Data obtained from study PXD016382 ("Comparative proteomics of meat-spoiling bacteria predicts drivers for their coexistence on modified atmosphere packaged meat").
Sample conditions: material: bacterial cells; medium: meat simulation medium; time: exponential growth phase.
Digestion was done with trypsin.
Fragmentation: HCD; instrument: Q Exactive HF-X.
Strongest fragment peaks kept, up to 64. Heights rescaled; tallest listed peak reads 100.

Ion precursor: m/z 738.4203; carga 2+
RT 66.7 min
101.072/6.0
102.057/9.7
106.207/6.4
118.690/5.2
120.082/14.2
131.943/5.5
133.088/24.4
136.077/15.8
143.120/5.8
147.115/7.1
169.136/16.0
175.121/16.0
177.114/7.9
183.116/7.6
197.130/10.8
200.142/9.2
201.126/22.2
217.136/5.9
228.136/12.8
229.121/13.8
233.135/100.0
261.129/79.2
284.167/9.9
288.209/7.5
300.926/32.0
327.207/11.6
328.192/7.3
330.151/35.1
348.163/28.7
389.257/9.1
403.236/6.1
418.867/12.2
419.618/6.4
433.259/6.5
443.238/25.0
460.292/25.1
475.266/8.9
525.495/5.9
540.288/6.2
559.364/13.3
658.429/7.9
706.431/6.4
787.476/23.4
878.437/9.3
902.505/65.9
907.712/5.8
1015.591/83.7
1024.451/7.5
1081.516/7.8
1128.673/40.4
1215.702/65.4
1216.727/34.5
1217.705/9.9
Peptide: M[+15.9949]LSILDEVVATIR
How sure: 99%
Modifications: oxidation on M1
Molecular formula: C64H114N16O21S
Monoisotopic mass: 1474.8065 Da
Explained intensity: 68%
Neutral mass: 1474.826 Da
Order taken from the database: M1-L2
Identified fragments: 102.057 = immonium E, 175.121 = y1, 183.116 = internal-LS-18, 197.130 = b2-64, 201.126 = internal-LS, 229.121 = internal-LD, 233.135 = a2, 261.129 = b2, 288.209 = y2, 328.192 = internal-EVV, 330.151 = b3-18, 348.163 = b3, 389.257 = y3, 443.238 = b4-18, 460.292 = y4, 559.364 = y5, 658.429 = y6, 787.476 = y7, 902.505 = y8, 1015.591 = y9, 1128.673 = y10, 1215.702 = y11